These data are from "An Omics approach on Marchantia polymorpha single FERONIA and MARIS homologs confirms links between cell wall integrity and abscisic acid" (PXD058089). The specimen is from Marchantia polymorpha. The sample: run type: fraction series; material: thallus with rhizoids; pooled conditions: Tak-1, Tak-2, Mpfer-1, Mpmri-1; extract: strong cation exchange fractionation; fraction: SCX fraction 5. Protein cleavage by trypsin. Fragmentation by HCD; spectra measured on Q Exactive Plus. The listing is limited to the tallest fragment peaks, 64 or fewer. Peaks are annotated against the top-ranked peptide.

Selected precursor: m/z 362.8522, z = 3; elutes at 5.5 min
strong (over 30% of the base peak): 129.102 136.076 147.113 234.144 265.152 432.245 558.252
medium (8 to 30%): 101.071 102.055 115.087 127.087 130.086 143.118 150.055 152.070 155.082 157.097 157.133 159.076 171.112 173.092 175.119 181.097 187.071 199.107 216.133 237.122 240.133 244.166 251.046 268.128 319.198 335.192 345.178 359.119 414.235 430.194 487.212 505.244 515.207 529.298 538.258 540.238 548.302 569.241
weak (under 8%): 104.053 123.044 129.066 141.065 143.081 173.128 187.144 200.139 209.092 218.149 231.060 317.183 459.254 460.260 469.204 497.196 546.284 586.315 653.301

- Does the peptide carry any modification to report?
  No, none.

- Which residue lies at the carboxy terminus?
  K = lysine.

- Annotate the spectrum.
  147.113	y1 +K
234.144	y2 +S
335.192	y3 +T
432.245	y4 +P
529.298	y5 +P
265.152	y5(2+)
586.315	y6 +G
200.139	b2 +AK
430.194	b4 +DD
558.252	b6 +AG
129.102	y1-18
130.086	y1-17
216.133	y2-18
317.183	y3-18
414.235	y4-18
540.238	b6-18
101.071	int(AG-28)
127.087	int(GP-28)
129.066	int(AG)
155.082	int(GP)
159.076	int(DA-28)
171.112	int(PT-28)
181.097	int(PT-18)
187.071	int(DA)
199.107	int(PT)
231.060	int(DD)
359.119	int(DDAG)

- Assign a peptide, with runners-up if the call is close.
  1) AKDDAGPPTSK, 99%

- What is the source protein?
  N-acetyltransferase domain-containing protein (AXG93_1040s1200, A0A176VI34), residues 265 to 275 (other genes whose proteins hold it: 1).

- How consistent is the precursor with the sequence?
  A theoretical m/z of 362.8524 puts the error at -0.5 ppm.

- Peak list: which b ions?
  b2, b4 and b6.

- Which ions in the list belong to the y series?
  y1, y2, y3, y4, y5 and y6.